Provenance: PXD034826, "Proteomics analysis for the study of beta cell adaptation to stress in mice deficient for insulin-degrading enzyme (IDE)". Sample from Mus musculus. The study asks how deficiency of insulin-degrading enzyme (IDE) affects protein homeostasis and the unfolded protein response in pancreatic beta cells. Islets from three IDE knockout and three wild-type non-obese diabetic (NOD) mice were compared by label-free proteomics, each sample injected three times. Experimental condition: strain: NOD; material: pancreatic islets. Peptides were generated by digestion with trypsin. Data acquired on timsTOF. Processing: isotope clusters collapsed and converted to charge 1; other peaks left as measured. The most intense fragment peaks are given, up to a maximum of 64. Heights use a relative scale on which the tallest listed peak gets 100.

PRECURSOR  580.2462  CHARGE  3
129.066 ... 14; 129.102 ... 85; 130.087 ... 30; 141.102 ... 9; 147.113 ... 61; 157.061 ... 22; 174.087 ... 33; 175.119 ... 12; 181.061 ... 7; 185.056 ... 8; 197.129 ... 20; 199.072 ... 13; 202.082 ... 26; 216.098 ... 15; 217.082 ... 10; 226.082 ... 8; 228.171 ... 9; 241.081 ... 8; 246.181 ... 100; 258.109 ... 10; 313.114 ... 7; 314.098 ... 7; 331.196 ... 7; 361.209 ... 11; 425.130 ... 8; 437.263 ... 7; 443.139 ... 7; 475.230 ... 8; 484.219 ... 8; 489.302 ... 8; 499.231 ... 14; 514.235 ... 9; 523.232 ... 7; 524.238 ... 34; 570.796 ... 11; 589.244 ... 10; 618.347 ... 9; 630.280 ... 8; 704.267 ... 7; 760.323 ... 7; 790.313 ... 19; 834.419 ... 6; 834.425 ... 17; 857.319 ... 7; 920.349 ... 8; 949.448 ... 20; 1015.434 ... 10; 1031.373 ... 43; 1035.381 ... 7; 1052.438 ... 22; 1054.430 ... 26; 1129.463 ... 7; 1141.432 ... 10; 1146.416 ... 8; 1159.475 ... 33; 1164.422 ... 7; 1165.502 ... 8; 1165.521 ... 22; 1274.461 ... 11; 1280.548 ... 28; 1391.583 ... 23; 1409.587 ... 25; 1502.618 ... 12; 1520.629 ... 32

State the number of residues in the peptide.
15 residues.

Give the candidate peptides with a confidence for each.
NSQEDSEDSEEKDVK, secure, 99%

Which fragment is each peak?
y1-H2O = 129.102 | y1-NH3 = 130.087 | y1 = 147.113 | a2 = 174.087 | b2-NH3 = 185.056 | int(SE-H2O) = 199.072 | b2 = 202.082 | int(SQ) = 216.098 | int(SE) = 217.082 | y2-H2O = 228.171 | y2 = 246.181 | int(QE) = 258.109 | b3-NH3 = 313.114 | y3 = 361.209 | y8++ = 475.230 | y4 = 489.302 | y5 = 618.347 | y13-H2O++ = 760.323 | y7 = 834.419 | y8 = 949.448 | y10 = 1165.521 | y11 = 1280.548 | y12-H2O = 1391.583 | y12 = 1409.587 | y13-NH3 = 1520.629

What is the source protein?
Nuclear ubiquitous casein and cyclin-dependent kinase substrate 1 (Nucks1, Q80XU3), residues 53 to 67.